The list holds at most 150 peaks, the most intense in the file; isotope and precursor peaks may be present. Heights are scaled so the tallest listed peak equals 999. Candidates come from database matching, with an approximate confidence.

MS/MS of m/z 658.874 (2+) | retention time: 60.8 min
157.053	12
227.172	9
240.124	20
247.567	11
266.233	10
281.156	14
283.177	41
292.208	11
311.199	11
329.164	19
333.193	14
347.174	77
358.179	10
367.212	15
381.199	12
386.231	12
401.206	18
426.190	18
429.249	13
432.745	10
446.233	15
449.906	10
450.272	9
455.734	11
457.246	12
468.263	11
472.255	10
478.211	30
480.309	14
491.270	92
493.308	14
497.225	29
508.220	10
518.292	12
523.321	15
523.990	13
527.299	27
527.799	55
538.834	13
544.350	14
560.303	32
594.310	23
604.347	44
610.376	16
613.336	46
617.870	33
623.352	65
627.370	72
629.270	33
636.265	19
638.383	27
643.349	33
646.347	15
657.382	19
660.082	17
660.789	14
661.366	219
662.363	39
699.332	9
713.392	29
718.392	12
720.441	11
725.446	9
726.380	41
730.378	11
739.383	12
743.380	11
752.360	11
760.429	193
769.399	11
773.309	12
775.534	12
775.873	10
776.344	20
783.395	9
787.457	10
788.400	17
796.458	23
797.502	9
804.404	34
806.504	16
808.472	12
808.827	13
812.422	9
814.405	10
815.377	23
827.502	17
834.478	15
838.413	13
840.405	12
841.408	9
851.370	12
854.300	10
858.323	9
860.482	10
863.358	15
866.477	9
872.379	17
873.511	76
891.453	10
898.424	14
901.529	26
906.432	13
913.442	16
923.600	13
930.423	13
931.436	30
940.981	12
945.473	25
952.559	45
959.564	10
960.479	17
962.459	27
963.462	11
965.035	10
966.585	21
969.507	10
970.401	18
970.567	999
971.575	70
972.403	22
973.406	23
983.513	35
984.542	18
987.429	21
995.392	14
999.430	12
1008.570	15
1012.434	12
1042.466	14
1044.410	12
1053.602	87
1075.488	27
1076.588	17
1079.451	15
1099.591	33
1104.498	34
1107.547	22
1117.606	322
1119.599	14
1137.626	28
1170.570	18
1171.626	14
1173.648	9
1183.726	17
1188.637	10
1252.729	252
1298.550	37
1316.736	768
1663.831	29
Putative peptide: AKM(+15.99)PIVGLGTWK, probability 99%
Chemical formula: C61H101N15O15S
Share of listed intensity explained: 58%
Bonds covered: 9 of 11
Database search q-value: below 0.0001
Protein match: Aldo-keto reductase family 1 member B10 (AKR1B10, O60218)
Measured neutral mass: 1315.733 Da
Order not shown by the fragments: G9-T10, W11-K12
Annotated peaks: y2 = 333.193, y4 = 491.270, y5 = 604.347, y6 = 661.366, y7 = 760.429, y8 = 873.511, y9 = 970.567, y10 = 1117.606, y11++ = 623.352, b3 = 347.174, b7 = 713.392, b10 = 984.542, y6-H2O = 643.349, y9-H2O = 952.559, y10-CH4SO = 1053.602, y10-H2O = 1099.591, b3-CH4SO = 283.177, b3-H2O = 329.164, b5-CH4SO = 493.308, b8-H2O = 808.472, b9-NH3 = 866.477, precursor = 1316.736, int M(+15.99)PI = 358.179, int M(+15.99)PIV = 457.246, y9 13C = 971.575

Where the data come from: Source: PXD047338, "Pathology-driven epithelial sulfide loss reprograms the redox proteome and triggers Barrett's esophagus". Sample from Homo sapiens. Experimental condition: material: esophageal biopsy. Enzyme used for proteolysis: trypsin. Instrument for these spectra: timsTOF Pro 2.